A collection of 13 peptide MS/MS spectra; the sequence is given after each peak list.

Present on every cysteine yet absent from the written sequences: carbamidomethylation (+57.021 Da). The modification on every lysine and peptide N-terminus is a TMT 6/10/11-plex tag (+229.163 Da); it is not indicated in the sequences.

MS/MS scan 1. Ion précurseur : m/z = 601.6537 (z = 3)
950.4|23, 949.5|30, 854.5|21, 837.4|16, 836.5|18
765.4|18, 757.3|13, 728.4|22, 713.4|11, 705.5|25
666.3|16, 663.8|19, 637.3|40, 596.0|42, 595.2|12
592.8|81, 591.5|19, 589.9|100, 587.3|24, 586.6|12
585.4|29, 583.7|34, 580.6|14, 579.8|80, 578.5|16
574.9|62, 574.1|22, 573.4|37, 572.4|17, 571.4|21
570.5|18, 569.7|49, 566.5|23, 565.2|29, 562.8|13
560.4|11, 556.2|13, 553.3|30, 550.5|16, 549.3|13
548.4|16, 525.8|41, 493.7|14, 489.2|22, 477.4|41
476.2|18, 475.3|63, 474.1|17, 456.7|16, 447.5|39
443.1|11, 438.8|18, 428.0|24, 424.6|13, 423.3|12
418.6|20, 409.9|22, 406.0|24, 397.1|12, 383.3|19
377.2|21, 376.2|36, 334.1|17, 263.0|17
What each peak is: y1 = 376.2, b6++ = 428.0, y6++ = 475.3, y2 = 477.4, y7++ = 525.8, b3 = 553.3, y8++ = 569.7, b9-H2O++ = 574.9, b9++ = 583.7, parent-H2O+++ = 596.0, y3 = 637.3, b10++ = 663.8, b4 = 666.3, b11-H2O++ = 705.5, y4 = 765.4, b6-H2O = 836.5, b6 = 854.5, y6 = 949.5, y6 M+1 = 950.4
Proposed peptides:
#1 DAHLSTPSQCTK - near certain

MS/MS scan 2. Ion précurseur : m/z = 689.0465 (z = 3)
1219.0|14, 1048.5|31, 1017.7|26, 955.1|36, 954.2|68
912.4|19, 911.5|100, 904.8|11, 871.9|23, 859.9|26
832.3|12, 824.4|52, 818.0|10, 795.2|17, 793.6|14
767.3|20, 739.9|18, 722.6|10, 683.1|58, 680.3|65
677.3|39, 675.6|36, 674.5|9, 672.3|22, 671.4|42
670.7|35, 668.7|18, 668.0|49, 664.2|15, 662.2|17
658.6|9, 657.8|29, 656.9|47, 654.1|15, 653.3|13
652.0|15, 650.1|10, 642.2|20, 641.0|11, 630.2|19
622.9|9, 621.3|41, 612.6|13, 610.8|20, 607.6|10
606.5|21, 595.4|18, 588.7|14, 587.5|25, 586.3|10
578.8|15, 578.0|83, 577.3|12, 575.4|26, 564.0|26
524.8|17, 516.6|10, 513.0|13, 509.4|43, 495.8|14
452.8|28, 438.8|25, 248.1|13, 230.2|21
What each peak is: b4++ = 452.8, b5++ = 509.4, y10++ or b11+++ = 524.8, y5-H2O = 577.3, b6++ = 578.0, b1 = 587.5, y5 = 595.4, b7-H2O++ = 612.6, b7++ = 621.3, b8-H2O++ = 641.0, b8++ = 650.1, parent-H2O+++ = 683.1, y14++ = 739.9, y7 = 767.3, y8 = 824.4, y9 = 911.5, y9 M+1 = 912.4, b5 = 1017.7, y10 = 1048.5
Proposed peptides:
#1 KPGYIHSGATTSTMR - near certain

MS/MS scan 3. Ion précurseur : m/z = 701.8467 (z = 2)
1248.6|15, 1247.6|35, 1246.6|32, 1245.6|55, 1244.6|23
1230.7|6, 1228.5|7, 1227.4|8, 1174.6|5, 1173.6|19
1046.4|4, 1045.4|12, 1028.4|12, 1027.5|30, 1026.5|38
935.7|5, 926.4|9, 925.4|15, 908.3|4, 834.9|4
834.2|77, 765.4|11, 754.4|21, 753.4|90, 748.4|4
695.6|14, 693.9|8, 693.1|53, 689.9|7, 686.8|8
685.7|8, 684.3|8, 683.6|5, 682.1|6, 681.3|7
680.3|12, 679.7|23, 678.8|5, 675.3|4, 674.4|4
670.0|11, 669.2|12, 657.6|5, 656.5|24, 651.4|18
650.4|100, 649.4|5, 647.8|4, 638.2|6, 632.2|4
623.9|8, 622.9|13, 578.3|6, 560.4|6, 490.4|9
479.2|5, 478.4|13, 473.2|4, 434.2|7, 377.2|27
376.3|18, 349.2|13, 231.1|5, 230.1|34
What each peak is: a1 = 349.2, y1 = 376.3, b1 = 377.2, b2 = 478.4, b2 M+1 = 479.2, y2 = 490.4, y3 = 650.4, y3 M+1 = 651.4, parent-H2O++ = 693.1, y4-NH3 = 748.4, b4 = 753.4, b4 M+1 = 754.4, y4 = 765.4, y5 = 925.4, y5 M+1 = 926.4, y6 = 1026.5
Proposed peptides:
#1 FTCDCNK - near certain

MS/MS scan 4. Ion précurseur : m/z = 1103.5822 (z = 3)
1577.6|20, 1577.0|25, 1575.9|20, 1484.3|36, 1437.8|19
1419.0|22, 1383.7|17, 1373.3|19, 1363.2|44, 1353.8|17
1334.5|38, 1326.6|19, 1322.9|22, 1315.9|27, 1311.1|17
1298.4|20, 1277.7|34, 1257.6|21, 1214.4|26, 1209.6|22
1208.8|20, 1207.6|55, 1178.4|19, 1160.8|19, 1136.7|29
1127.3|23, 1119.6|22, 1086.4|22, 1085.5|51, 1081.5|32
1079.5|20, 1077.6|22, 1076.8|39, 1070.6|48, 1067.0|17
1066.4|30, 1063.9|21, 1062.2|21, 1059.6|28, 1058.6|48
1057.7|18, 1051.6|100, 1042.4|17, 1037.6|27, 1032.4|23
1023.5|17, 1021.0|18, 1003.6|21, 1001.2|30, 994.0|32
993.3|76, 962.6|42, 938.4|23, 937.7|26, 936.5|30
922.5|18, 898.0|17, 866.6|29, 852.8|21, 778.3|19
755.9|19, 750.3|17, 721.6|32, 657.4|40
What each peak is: b4 = 657.4, y4 = 721.6, y13++ = 898.0, y7 = 936.5, y14++ = 962.6, b14++ = 994.0, y8 = 1037.6, b15++ = 1051.6, y9-NH3 = 1119.6, y17++ = 1127.3, y9 = 1136.7, b18-H2O++ = 1178.4, y10 = 1207.6, y10 M+1 = 1208.8, y11 = 1322.9, y22++ = 1383.7, y12 = 1437.8
Proposed peptides:
#1 IEANVNSVVTEEKDDAVTSAGSEEK - near certain

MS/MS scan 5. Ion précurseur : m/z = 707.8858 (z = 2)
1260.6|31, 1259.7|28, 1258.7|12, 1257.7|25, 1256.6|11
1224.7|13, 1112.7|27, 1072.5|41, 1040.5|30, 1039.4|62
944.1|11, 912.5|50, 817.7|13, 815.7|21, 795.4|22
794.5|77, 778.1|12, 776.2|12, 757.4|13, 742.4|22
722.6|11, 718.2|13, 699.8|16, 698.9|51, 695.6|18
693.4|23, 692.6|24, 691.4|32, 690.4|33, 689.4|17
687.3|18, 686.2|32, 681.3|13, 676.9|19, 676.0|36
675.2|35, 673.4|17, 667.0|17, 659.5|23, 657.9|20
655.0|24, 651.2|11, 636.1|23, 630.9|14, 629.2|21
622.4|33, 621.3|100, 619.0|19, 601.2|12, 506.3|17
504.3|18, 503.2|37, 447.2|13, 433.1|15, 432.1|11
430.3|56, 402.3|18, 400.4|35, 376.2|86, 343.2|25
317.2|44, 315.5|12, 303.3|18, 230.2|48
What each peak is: b1 = 343.2, y1 = 376.2, b2 = 506.3, b3 = 621.3, y3 = 622.4, parent-H2O++ = 698.9, y5 = 794.5, y5 M+1 = 795.4, b7 = 1039.4, b7 M+1 = 1040.5, y7 = 1072.5
Proposed peptides:
#1 LYDTAMDK - near certain

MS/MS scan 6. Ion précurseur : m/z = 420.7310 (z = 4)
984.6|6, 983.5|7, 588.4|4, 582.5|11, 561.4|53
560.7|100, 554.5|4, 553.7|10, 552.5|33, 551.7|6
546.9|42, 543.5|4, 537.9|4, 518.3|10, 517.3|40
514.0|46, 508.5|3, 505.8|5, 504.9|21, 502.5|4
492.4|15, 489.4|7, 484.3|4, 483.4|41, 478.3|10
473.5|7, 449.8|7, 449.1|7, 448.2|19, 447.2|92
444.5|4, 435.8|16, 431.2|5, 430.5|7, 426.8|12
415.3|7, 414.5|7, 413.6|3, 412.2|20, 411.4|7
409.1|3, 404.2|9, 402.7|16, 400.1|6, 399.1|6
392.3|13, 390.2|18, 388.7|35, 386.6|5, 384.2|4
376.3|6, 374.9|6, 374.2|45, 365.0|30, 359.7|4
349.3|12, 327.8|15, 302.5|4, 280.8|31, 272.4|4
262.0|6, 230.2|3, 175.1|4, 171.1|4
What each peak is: y1 = 175.1, y2 = 262.0, y5++ = 280.8, b4++ = 327.8, y6++ = 349.3, b8+++ = 374.2, a2 = 376.3, y10+++ = 388.7, y3 = 390.2, b5++ = 392.3, b2 = 404.2, b9+++ = 412.2, b6-H2O++ = 426.8, b6++ = 435.8, y4 = 447.2, y4 M+1 = 448.2, b7-H2O++ = 483.4, a3 = 489.4, b7++ = 492.4, y9-H2O++ = 504.9, y9++ = 514.0, b3 = 517.3, b3 M+1 = 518.3, b8++ = 560.7, y10++ = 582.5, b7 = 983.5
Proposed peptides:
#1 SSLHESLHIGQSR - near certain

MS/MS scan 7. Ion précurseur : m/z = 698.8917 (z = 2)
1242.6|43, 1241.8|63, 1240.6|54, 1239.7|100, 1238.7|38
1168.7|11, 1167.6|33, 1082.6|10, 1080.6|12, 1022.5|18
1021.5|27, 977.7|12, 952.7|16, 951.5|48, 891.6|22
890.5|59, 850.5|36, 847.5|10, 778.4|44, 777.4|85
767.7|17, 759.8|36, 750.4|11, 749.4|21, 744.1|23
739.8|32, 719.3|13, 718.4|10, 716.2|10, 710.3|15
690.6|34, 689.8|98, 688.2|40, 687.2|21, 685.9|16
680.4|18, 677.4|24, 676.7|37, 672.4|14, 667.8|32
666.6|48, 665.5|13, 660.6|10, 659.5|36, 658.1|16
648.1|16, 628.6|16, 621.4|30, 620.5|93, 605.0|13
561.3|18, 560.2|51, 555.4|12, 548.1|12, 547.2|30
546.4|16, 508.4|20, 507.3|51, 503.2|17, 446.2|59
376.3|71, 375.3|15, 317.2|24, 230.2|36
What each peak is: b1 = 317.2, y4++ = 375.3, y1 = 376.3, b2 = 446.2, y2 = 507.3, y2 M+1 = 508.4, b3 = 547.2, b3 M+1 = 548.1, y3 = 620.5, y3 M+1 = 621.4, parent-H2O++ = 689.8, y4 = 749.4, y4 M+1 = 750.4, b5 = 777.4, b5 M+1 = 778.4, y5 = 850.5, b6 = 890.5, b6 M+1 = 891.6, y6 = 951.5, y6 M+1 = 952.7, b7 = 1021.5, b7 M+1 = 1022.5, y7 = 1080.6
Proposed peptides:
#1 SETTELMK - near certain

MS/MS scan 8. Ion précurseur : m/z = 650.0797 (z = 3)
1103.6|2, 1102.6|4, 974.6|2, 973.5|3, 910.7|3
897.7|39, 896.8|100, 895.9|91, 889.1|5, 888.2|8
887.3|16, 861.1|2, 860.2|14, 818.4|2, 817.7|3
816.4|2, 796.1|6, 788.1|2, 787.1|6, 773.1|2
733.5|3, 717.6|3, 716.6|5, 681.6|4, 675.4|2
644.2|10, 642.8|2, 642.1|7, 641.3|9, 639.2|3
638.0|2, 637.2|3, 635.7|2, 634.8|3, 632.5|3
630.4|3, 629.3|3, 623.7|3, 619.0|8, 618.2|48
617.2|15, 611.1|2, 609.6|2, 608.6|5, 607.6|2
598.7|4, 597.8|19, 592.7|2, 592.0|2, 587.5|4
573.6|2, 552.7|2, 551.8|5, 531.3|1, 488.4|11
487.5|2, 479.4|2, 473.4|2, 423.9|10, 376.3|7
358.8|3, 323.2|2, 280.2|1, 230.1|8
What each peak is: y1 = 376.3, y3++ = 423.9, b4++ = 487.5, y4++ = 488.4, b5++ = 551.8, b1 = 587.5, y6++ = 617.2, parent-H2O+++ = 644.2, y7++ = 681.6, y2 = 733.5, b7++ = 787.1, b4 = 973.5, b4 M+1 = 974.6, b5 = 1102.6, b5 M+1 = 1103.6
Proposed peptides:
#1 KEQEELKK - very likely

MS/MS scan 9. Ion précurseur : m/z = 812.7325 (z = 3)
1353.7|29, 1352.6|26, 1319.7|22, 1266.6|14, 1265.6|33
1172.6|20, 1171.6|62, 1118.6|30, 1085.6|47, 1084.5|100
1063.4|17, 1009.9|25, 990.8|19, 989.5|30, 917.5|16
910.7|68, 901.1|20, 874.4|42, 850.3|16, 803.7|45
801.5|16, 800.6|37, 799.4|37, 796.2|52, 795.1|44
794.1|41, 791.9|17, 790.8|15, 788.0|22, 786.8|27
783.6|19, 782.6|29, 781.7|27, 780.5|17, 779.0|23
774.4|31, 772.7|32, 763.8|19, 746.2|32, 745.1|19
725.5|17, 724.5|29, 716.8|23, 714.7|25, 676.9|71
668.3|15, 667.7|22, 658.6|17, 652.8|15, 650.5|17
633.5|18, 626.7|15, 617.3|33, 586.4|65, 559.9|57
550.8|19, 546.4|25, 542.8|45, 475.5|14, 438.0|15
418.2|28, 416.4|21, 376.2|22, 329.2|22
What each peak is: b1 = 329.2, b2 = 416.4, y3 = 418.2, y7++ = 438.0, y9++ = 542.8, y4 = 546.4, y10++ = 586.4, y5 = 617.3, b10++ = 633.5, b11++ = 676.9, y12++ = 724.5, y6 = 746.2, b6 = 774.4, y7 = 874.4, b15++ = 910.7, b8 = 989.5, b17++ = 1009.9, y9 = 1084.5, y9 M+1 = 1085.6, b9 = 1118.6, y10 = 1171.6, y10 M+1 = 1172.6, b10 = 1265.6, b10 M+1 = 1266.6, b11 = 1352.6
Proposed peptides:
#1 VSVGDSSQEFSPIQEAQQDR - near certain

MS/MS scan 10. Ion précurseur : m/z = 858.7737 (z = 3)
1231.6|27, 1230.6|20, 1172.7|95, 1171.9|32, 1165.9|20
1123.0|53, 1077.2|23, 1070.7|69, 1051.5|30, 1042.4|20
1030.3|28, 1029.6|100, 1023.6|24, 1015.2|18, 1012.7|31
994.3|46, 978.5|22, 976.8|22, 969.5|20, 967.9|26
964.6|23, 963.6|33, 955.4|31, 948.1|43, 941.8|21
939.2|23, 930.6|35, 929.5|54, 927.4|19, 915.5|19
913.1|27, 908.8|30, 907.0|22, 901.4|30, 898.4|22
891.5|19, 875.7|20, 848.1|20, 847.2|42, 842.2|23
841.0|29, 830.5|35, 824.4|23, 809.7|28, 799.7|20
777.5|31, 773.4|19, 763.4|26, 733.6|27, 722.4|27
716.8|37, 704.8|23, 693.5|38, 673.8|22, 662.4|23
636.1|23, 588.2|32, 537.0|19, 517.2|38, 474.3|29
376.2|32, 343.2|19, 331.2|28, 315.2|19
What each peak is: a1 = 315.2, y3 = 331.2, b1 = 343.2, b2 = 474.3, y4 = 517.2, y5 = 588.2, b4 = 662.4, b10++ = 716.8, b5 = 763.4, b11++ = 773.4, y7 = 830.5, b14++ = 929.5, b15++ = 994.3, y9 or b16++ = 1029.6, b17++ = 1123.0, b18++ = 1171.9
Proposed peptides:
#1 LMGMTPWEQELAQLEAWVGR - near certain

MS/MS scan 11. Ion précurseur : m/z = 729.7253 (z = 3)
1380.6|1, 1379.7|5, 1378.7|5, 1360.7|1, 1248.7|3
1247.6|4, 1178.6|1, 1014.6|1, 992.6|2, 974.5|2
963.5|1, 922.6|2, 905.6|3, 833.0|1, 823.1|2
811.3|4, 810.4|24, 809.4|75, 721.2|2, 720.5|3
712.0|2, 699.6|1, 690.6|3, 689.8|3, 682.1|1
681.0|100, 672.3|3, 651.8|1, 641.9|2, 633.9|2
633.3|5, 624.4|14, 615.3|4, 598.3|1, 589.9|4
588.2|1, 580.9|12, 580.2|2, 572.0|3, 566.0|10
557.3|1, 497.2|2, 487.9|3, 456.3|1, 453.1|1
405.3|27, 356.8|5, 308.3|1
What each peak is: y6++ = 356.8, y7++ = 405.3, b9-H2O++ = 580.9, y5 = 615.3, b10-H2O++ = 624.4, b11-H2O++ = 681.0, b11++ = 689.8, y7 = 809.4, y7 M+1 = 810.4, b7 = 905.6, y8 = 922.6, b10-H2O = 1247.6, b10-H2O M+1 = 1248.7, b11 = 1378.7, b11 M+1 = 1379.7
Proposed peptides:
#1 STTSLSVSWSIPPPQQSR - very likely

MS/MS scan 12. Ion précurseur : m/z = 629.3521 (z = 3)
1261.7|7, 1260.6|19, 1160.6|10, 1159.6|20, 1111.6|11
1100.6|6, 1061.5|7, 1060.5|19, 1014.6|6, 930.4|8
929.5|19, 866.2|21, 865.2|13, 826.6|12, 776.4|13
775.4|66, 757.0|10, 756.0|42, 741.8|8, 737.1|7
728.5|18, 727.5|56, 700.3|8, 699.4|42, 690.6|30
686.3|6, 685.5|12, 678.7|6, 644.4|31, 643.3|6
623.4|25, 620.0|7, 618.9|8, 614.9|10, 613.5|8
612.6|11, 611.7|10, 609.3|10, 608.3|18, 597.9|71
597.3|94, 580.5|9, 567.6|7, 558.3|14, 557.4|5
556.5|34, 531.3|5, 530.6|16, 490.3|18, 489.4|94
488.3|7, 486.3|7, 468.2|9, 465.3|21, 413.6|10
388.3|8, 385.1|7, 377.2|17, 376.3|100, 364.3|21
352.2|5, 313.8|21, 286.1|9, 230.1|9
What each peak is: y4++ = 364.3, y1 = 376.3, y1 M+1 = 377.2, b5++ = 388.3, b7++ = 465.3, y2 = 489.4, y2 M+1 = 490.3, b8++ = 531.3, y8++ = 556.5, b9++ = 580.5, y3-H2O = 608.3, parent-H2O+++ = 623.4, b4 = 644.4, b11-H2O++ = 690.6, b11++ = 699.4, y4 = 727.5, b12++ = 756.0, b5 = 775.4, b5 M+1 = 776.4, y5 = 826.6, b7 = 929.5, b7 M+1 = 930.4, y7 = 1014.6, b8 = 1060.5, b8 M+1 = 1061.5, y8 = 1111.6, b9 = 1159.6, b9 M+1 = 1160.6, b10 = 1260.6, b10 M+1 = 1261.7
Proposed peptides:
#1 NSVNMPGMVTHIK - near certain

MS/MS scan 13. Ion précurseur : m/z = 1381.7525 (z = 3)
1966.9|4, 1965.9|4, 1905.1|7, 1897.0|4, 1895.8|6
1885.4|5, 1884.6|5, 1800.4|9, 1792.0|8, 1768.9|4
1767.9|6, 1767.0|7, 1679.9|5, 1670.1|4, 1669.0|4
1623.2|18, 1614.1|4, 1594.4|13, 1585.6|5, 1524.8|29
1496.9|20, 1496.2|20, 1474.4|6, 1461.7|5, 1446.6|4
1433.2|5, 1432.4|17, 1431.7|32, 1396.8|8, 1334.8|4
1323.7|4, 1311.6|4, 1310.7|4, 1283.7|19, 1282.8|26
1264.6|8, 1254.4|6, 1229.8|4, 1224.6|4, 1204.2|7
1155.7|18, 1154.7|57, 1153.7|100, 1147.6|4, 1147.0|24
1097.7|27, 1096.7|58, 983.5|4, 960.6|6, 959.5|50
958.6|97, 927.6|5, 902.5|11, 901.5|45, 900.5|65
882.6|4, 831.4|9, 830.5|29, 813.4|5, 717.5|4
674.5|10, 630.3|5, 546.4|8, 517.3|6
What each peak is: b3 = 517.3, y3 = 546.4, b4 = 630.3, y5 = 674.5, b5 = 717.5, b6 = 830.5, b6 M+1 = 831.4, y7-H2O = 882.6, y7 = 900.5, y7 M+1 = 901.5, b7 = 958.6, b7 M+1 = 959.5, y9 = 1096.7, y9 M+1 = 1097.7, b20++ = 1147.0, y10 = 1153.7, y10 M+1 = 1154.7, b21++ = 1204.2, y22-H2O++ = 1229.8, y11 = 1282.8, y11 M+1 = 1283.7, b11 = 1310.7, b11 M+1 = 1311.6, b25++ = 1431.7, y27++ or b26++ = 1496.2, b27++ = 1524.8, b15 = 1767.0, b15 M+1 = 1767.9, b35++ = 1884.6
Proposed peptides:
#1 ATDLSIQPPSADLEVQAVQVDVELLEGPVPEGAGLK - very likely

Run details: The sample was obtained from Homo sapiens. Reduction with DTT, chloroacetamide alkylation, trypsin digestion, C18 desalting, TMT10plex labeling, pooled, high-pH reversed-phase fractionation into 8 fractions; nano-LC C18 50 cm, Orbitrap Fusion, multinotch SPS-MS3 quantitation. Enzyme used for proteolysis: trypsin. Fragmentation was carried out by CID, with Orbitrap Fusion as the instrument. Expect fragment mass errors of up to 0.5 m/z.